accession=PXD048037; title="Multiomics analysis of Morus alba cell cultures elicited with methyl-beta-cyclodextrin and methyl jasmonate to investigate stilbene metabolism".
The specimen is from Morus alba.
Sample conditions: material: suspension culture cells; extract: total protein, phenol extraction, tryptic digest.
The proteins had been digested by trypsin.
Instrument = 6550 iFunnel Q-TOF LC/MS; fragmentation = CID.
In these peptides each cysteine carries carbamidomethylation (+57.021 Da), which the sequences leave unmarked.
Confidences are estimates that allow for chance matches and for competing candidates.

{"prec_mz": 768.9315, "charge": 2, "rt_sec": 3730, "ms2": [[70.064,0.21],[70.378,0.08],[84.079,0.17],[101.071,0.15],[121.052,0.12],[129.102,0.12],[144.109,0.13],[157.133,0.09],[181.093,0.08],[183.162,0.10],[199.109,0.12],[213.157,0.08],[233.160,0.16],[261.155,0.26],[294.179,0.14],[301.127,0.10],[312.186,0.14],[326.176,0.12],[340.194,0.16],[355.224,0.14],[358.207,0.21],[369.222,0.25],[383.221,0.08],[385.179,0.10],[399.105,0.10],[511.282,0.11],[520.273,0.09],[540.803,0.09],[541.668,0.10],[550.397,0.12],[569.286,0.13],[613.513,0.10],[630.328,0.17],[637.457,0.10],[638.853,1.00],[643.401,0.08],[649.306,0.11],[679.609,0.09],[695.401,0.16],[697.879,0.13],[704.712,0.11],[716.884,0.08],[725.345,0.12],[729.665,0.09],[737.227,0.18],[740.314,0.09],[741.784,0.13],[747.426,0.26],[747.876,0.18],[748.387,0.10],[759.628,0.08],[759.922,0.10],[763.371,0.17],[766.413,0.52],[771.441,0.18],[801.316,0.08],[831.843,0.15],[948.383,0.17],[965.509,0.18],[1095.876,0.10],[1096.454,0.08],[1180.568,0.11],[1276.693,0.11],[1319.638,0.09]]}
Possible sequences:
1) FLPTLAQPGATAPPR: 0.70
Peak assignments:
369.22	y3
766.41	y8
965.51	y10
1276.69	y13
638.85	y13^2+
695.40	y14^2+
261.16	b2
358.21	b3
771.44	b7
326.18	y7-18^2+
630.33	y13-17^2+
340.19	b3-18
233.16	a2
759.92	prec-18^2+
511.28	int. PTLAQ
70.06	imm P
101.07	imm Q